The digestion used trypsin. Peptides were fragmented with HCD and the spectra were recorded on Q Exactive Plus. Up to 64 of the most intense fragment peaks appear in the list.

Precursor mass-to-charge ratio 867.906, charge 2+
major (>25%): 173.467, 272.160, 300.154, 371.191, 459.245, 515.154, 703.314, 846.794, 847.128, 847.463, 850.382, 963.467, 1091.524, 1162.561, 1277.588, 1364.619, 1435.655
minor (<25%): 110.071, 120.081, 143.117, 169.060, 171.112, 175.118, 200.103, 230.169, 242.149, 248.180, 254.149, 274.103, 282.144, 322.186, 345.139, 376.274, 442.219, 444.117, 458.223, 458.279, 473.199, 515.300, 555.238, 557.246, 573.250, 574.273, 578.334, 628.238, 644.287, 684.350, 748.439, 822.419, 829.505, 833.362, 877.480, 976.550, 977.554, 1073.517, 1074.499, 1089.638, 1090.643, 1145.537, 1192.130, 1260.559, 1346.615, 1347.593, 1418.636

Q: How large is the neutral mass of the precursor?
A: A neutral mass of 1733.797 Da follows from (m/z − 1.00728) × 2.

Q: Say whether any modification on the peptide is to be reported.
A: Yes, this peptide carries acetylation on the N-terminus.

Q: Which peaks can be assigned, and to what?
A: y(1) = 175.118, y(2) = 322.186, y(3) = 459.245, y(4) = 574.273, y(5) = 703.314, y(6) = 850.382, y(7) = 963.467, y(8) = 1091.524, y(9) = 1162.561, y(10) = 1277.588, y(11) = 1364.619, y(12) = 1435.655, b(3) = 300.154, b(4) = 371.191, b(5) = 458.223, b(6) = 573.250, b(7) = 644.287, y(3)-NH3 = 442.219, y(4)-NH3 = 557.246, y(6)-NH3 = 833.362, y(8)-H2O = 1073.517, y(8)-NH3 = 1074.499, y(9)-NH3 = 1145.537, y(10)-NH3 = 1260.559, y(11)-H2O = 1346.615, y(11)-NH3 = 1347.593, y(12)-NH3 = 1418.636, b(2)-H2O = 169.060, b(3)-H2O = 282.144, b(6)-H2O = 555.238, a(3) = 272.160, internal-GI-CO = 143.117, internal-GI = 171.112, internal-AQ = 200.103, internal-QL = 242.149, internal-ASD = 274.103, internal-ASDA = 345.139, imm. H = 110.071, imm. F = 120.081

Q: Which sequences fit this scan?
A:
* [Acetyl]-SGIASDAQLFEDHFR	99%

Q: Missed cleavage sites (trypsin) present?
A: Missed cleavages: none.